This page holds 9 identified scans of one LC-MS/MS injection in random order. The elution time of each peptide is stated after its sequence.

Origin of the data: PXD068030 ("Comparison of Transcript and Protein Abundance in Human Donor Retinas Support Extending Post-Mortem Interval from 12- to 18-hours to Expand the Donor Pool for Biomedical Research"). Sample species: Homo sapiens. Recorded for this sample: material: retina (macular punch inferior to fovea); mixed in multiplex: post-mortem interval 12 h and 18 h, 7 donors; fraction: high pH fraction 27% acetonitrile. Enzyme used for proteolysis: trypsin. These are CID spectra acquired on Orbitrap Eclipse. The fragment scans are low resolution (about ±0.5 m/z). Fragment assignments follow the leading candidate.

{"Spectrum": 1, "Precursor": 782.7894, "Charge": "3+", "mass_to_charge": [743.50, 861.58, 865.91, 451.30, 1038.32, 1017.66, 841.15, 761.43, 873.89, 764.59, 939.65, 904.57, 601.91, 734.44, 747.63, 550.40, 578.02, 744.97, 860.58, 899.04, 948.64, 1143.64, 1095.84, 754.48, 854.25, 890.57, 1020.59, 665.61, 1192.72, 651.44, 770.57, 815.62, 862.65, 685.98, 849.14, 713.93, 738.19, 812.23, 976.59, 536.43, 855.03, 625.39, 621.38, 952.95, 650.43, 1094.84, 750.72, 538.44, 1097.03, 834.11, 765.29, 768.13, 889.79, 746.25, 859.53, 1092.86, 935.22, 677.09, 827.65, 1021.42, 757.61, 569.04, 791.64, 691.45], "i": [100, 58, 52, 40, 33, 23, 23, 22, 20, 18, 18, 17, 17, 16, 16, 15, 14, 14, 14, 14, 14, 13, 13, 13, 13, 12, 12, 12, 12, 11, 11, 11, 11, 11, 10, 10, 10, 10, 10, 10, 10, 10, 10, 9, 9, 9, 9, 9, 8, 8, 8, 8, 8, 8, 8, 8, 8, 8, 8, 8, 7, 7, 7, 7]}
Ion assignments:
mz,ion
451.30,y1 +K[TMTpro]
550.40,y2 +V
651.44,y3 +T
764.59,y4 +L
861.58,y5 +P
976.59,y6 +D
1192.72,y8 +SE
665.61,y9++ +H
791.64,b5
904.57,b6 +I
1017.66,b7 +I
578.02,b8++ +H
621.38,b9++ +S
685.98,b10++ +E
743.50,b11++ +D
899.04,b14++ +PLT
948.64,b15++ +V
569.04,b8-H2O++
677.09,b10-H2O++
734.44,b11-H2O++
939.65,b15-H2O++
650.43,a4
862.65,y5 iso1
Leading candidate: [TMTpro]-SQGTLIIHSEDPLTVK[TMTpro]
Match probability: 0.99
Other candidates: -
Retention time: 58.7 min

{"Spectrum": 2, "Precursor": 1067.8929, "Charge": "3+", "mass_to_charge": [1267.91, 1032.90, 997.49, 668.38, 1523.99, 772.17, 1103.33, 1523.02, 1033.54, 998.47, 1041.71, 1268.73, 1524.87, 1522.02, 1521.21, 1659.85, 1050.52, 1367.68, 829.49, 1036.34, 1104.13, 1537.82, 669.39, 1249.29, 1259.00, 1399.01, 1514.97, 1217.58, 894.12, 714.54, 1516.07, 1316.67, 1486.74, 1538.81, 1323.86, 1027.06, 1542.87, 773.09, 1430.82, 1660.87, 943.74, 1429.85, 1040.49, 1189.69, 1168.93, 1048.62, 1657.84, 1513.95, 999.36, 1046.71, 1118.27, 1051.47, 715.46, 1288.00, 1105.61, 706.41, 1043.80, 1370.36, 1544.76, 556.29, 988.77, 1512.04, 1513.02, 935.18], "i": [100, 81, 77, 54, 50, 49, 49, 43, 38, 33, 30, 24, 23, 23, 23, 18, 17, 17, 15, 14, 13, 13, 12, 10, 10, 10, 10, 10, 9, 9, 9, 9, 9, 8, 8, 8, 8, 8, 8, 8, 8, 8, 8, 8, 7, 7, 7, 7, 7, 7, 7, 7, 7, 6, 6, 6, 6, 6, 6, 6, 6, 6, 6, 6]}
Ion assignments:
mz,ion
556.29,y4
997.49,y8
1429.85,y9 +K[TMTpro]
1542.87,y10 +L
772.17,y10++
1657.84,y11 +D
829.49,y11++
894.12,y12++ +E
943.74,y13++ +V
1118.27,y16++ +SYV
1168.93,y17++ +T
1267.91,y19++ +PT
1399.01,y21++ +FD
668.38,b3 +[TMTpro]-TFD
1217.58,b8
1316.67,b9 +V
1544.76,b11 +VE
1659.85,b12 +D
1103.33,b14++ +LK[TMTpro]
1323.86,b18++
1189.69,a8
669.39,b3 iso1
998.47,y8 iso1
1430.82,y9 iso1
1660.87,b12 iso1
Leading candidate: [TMTpro]-TFDPTTSYVVEDLK[TMTpro]PNTEYAFR
Match probability: 0.99
Other candidates: -
Retention time: 79.7 min

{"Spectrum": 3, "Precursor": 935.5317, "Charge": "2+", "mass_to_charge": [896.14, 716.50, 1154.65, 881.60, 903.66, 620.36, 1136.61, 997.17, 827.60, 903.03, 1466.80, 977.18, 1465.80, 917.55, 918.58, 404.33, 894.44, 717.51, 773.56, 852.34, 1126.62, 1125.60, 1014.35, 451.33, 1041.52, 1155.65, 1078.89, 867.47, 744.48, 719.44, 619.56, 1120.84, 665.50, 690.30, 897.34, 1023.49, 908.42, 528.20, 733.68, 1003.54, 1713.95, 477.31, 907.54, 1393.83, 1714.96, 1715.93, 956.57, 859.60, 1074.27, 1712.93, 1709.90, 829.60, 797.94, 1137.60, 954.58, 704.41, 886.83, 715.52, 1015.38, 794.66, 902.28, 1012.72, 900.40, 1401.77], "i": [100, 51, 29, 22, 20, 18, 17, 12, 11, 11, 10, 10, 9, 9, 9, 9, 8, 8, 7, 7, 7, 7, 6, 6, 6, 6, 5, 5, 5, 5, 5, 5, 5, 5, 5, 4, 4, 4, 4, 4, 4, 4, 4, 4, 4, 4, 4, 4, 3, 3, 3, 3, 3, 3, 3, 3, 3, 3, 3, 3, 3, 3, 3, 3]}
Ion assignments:
mz,ion
451.33,y1 +K[TMTpro]
619.56,y3 +PA
716.50,y4 +P
829.60,y5 +L
1003.54,y7 +SS
1393.83,y11
477.31,b2 +[TMTpro]-GD
704.41,b5 +GGL
867.47,b6 +Y
954.58,b7 +S
1041.52,b8 +S
1154.65,b9 +L
1023.49,b8-H2O
1136.61,b9-H2O
1401.77,b12-H2O
1126.62,a9
717.51,y4 iso1
1137.60,b9-H2O iso1
1155.65,b9 iso1
Leading candidate: [TMTpro]-GDGGLYSSLPPAK[TMTpro]
Match probability: 0.99
Other candidates: -
Retention time: 55.1 min

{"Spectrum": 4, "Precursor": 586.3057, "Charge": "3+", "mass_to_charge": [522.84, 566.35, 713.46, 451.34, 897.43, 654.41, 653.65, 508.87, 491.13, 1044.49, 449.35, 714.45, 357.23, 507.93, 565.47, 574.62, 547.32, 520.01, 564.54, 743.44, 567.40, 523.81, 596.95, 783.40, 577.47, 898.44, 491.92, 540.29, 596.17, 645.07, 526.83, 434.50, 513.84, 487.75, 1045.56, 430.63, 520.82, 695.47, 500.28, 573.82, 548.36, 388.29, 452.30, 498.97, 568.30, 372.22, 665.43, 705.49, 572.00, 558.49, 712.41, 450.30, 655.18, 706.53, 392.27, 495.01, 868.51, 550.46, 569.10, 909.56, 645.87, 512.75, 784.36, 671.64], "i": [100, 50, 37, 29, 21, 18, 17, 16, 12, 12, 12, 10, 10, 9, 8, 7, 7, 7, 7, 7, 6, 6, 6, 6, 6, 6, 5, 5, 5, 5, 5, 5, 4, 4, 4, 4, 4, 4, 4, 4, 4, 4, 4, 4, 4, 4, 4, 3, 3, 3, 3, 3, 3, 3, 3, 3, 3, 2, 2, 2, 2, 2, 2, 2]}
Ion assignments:
mz,ion
451.34,y1 +K[TMTpro]
566.35,y2 +D
713.46,y3 +F
357.23,y3++
487.75,y5++ +NF
654.41,b3 +[TMTpro]-EGY
783.40,b4 +E
897.43,b5 +N
449.35,b5++
1044.49,b6 +F
522.84,b6++
452.30,y1 iso1
567.40,y2 iso1
714.45,y3 iso1
784.36,b4 iso1
898.44,b5 iso1
1045.56,b6 iso1
Leading candidate: [TMTpro]-EGYENFFDK[TMTpro]
Match probability: 0.99
Other candidates: -
Retention time: 66.3 min

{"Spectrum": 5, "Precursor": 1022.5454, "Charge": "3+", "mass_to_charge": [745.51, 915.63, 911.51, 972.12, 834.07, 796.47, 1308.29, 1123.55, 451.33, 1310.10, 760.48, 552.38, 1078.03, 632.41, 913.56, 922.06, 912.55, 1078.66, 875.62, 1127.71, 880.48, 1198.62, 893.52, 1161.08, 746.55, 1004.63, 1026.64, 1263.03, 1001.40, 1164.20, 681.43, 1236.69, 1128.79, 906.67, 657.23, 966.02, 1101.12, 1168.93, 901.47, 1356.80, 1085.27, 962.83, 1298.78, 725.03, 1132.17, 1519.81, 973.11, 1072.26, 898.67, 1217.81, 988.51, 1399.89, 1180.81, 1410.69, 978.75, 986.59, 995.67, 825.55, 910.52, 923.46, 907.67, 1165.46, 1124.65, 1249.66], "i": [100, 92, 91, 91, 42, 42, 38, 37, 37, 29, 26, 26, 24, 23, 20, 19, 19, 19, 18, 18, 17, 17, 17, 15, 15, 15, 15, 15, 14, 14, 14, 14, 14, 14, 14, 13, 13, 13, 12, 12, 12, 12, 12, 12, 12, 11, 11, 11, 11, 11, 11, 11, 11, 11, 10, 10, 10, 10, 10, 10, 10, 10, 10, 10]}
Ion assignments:
mz,ion
451.33,y1 +K[TMTpro]
552.38,y2 +T
681.43,y3 +E
796.47,y4 +D
911.51,y5 +D
1123.55,y7 +VI
1236.69,y8 +L
1399.89,y9 +Y
1161.08,y17++
1217.81,y18++ +L
632.41,b3 +[TMTpro]-VEV
745.51,b4 +L
913.56,b6 +PA
1026.64,b7 +L
1127.71,b8 +T
1356.80,b10 +DN
1519.81,b11 +Y
760.48,b11++
834.07,b12++ +M[Oxidation]
915.63,b13++ +Y
972.12,b14++ +L
1078.03,b16++ +VI
1308.29,b20++
906.67,b13-H2O++
746.55,b4 iso1
1124.65,y7 iso1
1128.79,b8 iso1
Leading candidate: [TMTpro]-VEVLPALTDNYM[Oxidation]YLVIDDETK[TMTpro]
Match probability: 0.99
Other candidates: -
Retention time: 96.8 min

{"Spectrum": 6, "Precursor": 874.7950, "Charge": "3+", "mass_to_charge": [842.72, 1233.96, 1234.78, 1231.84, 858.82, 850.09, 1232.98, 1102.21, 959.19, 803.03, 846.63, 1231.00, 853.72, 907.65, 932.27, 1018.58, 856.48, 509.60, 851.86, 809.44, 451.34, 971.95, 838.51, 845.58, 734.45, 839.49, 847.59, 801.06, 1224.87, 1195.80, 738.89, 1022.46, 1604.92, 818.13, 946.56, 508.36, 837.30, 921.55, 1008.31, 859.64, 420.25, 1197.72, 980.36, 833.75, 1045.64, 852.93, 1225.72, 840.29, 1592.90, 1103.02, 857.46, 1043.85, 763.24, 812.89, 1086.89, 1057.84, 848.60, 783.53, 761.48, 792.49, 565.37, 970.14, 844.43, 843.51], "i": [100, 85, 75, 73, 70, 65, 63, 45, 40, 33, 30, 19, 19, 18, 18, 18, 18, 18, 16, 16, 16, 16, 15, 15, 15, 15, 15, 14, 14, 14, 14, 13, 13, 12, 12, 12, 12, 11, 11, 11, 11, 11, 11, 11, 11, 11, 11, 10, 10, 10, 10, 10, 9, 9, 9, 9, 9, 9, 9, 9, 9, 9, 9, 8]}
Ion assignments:
mz,ion
451.34,y1 +K[TMTpro]
508.36,y2 +G
921.55,y6
1018.58,y7 +P
801.06,y12++
907.65,y14++ +GR
971.95,y15++ +E
1045.64,y16++ +F
1102.21,y17++ +L
420.25,b1 +[TMTpro]-D
809.44,b4 +LFE
1022.46,b6 +GR
738.89,b10++
1604.92,b11 +Q
803.03,b11++
851.86,b12++ +P
980.36,b14++ +PC[Carbamidomethyl]
1086.89,b17++ +GVG
842.72,b12-H2O++
838.51,a5
Leading candidate: [TMTpro]-DLFEGRPPMEQPPC[Carbamidomethyl]GVGK[TMTpro]
Match probability: 0.99
Other candidates: -
Retention time: 59.6 min

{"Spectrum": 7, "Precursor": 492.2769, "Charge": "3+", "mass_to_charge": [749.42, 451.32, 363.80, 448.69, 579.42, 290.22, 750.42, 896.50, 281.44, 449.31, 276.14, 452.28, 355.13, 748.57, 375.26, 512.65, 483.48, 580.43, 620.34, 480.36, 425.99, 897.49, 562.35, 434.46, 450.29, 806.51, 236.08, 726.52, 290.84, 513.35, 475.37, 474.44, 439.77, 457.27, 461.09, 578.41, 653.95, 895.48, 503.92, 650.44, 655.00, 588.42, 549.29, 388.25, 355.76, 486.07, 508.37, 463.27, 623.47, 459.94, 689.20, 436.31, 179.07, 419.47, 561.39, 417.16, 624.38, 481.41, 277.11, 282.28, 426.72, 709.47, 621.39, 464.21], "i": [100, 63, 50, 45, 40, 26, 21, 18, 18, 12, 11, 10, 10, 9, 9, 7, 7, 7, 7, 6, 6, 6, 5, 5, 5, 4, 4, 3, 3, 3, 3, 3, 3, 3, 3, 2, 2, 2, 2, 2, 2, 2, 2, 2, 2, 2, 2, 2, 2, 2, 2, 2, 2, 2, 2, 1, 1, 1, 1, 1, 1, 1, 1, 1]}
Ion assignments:
mz,ion
451.32,y1 +K[TMTpro]
579.42,y2 +Q
290.22,y2++
726.52,y3 +M[Oxidation]
363.80,y3++
620.34,b3 +[TMTpro]-FPA
749.42,b4 +E
375.26,b4++
896.50,b5 +M[Oxidation]
448.69,b5++
562.35,y2-NH3
439.77,b5-H2O++
580.43,y2 iso1
621.39,b3 iso1
750.42,b4 iso1
897.49,b5 iso1
Leading candidate: [TMTpro]-FPAEM[Oxidation]QK[TMTpro]
Match probability: 0.98
Other candidates: -
Retention time: 56.9 min

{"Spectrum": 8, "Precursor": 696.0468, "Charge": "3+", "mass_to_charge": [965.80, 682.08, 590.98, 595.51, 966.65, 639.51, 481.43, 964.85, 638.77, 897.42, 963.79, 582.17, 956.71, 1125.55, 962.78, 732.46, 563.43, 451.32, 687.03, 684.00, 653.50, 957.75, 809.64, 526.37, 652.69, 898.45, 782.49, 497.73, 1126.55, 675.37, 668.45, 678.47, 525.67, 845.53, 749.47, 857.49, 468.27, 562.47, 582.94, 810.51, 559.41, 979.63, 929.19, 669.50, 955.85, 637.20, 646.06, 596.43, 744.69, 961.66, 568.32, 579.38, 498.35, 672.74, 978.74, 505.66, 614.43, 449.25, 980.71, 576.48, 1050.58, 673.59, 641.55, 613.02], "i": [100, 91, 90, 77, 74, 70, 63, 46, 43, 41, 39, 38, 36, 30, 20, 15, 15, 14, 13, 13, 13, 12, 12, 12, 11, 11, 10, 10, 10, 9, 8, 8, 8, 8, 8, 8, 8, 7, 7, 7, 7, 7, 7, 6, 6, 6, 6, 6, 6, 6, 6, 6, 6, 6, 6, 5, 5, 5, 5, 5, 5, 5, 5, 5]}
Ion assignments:
mz,ion
579.38,y4
749.47,y6 +GL
961.66,y8 +VI
481.43,y8++
595.51,y10++ +ID
652.69,y11++ +D
468.27,b1 +[TMTpro]-Y
782.49,b4 +GQE
897.42,b5 +D
1125.55,b7 +ID
563.43,b7++
613.02,b8++ +V
956.71,b14++
675.37,y5-NH3
732.46,y6-NH3
845.53,y7-NH3
898.45,b5 iso1
1126.55,b7 iso1
Leading candidate: [TMTpro]-YGQEDIDVIGLTFRR
Match probability: 0.99
Other candidates: -
Retention time: 70.9 min

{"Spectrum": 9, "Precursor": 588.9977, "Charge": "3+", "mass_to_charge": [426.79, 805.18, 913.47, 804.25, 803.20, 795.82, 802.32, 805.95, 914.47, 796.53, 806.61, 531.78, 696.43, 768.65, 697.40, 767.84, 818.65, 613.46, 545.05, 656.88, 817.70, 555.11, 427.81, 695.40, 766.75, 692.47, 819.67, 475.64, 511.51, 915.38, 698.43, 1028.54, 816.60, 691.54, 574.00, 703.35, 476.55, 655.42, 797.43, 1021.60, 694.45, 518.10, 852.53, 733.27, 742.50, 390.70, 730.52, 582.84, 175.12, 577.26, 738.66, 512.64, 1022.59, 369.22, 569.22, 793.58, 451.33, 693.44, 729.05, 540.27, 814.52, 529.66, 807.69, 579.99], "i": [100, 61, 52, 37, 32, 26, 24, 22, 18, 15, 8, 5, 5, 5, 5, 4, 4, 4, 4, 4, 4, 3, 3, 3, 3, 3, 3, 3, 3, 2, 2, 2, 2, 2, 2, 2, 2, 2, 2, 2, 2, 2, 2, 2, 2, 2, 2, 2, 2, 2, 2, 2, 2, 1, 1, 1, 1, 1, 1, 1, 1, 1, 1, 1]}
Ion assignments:
mz,ion
913.47,y7
1028.54,y8 +D
426.79,b2++ +[TMTpro]-K[TMTpro]D
531.78,b4++ +PI
613.46,b5++ +Y
656.88,b6++ +S
795.82,b8++ +YD
914.47,y7 iso1
Leading candidate: [TMTpro]-K[TMTpro]DPIYSYDR
Match probability: 0.99
Other candidates: -
Retention time: 40.2 min